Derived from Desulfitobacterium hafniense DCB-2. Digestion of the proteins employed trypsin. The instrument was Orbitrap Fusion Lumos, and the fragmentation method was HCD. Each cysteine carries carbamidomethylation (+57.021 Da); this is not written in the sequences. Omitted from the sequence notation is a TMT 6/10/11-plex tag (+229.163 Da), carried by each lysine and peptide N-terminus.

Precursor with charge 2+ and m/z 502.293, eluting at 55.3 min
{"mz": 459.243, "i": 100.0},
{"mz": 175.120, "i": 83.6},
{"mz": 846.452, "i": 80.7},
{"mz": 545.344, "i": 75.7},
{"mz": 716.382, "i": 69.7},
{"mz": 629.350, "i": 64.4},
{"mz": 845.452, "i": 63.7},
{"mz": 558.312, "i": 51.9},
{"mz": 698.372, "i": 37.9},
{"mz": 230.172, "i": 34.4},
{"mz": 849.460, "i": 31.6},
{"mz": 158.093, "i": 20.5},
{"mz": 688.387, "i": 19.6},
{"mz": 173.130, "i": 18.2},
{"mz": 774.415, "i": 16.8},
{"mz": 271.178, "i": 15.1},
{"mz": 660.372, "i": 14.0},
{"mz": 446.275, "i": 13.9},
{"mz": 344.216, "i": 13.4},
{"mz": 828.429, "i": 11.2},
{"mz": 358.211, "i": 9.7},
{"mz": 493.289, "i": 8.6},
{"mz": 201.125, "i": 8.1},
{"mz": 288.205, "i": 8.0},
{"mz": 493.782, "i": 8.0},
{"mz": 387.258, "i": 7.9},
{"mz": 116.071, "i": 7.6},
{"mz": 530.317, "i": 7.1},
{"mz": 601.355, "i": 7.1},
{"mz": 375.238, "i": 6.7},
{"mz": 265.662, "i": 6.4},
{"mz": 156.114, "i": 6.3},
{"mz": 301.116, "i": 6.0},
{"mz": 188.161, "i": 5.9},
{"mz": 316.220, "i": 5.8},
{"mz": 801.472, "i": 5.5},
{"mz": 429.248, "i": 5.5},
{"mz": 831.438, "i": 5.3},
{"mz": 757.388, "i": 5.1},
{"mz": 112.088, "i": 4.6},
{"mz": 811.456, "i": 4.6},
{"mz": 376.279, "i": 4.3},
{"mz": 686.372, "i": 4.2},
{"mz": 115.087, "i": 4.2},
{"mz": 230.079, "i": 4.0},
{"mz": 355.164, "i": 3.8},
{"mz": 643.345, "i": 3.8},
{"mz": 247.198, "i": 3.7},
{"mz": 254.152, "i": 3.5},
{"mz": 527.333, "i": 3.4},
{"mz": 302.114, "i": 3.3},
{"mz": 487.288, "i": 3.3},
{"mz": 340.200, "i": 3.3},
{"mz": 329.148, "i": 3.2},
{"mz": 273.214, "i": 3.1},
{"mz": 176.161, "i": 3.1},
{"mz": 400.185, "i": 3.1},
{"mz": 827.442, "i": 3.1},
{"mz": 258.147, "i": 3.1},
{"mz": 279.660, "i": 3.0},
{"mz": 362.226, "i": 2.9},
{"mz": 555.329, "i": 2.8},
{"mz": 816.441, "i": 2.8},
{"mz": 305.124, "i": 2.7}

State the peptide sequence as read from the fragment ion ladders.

The neutral mass calculated from the precursor m/z 502.293 and charge 2+ is 1002.571 Da.

y ladder, read from the C-terminal end, beginning with water plus a proton (19.018):
y1 175.120: +156.102 = R
y2 288.205: +113.085 = L/I
y3 375.238: +87.033 = S
y4 446.275: +71.037 = A
y5 545.344: +99.069 = V
y6 660.372: +115.028 = D
Gap between the last y ion and the whole peptide (MH+): 343.21 = N with the terminal +229.16

Beginning at a proton (1.007), read the b ions from the N-terminus:
b1 344.216: +343.209 = N with the terminal +229.16
b2 459.243: +115.027 = D
b3 558.312: +99.069 = V
b4 629.350: +71.038 = A
b5 716.382: +87.032 = S
Between the last b ion and the whole peptide (MH+ - H2O): 269.19 = a gap that fits L/I + R (order open)

Matched to NDVASIR, 1002.566 Da calc. Note that the steps do not separate L from I.

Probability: 99%
Identified fragments: 459.243 b2; 175.120 y1; 545.344 y5; 716.382 b5; 629.350 b4; 558.312 b3; 698.372 b5-18; 230.172 cleaved tag; 158.093 y1-17; 688.387 a5; 173.130 internal SI-28; 271.178 y2-17; 660.372 y6; 446.275 y4; 344.216 b1; 358.211 y3-17; 493.289 parent-18^2+; 201.125 internal SI; 288.205 y2; 493.782 parent-17^2+; 530.317 a3; 601.355 a4; 375.238 y3; 316.220 a1; 429.248 y4-17; 112.088 imm(R-17); 811.456 b6-18; 643.345 y6-17; 527.333 y5-18; 258.147 internal VAS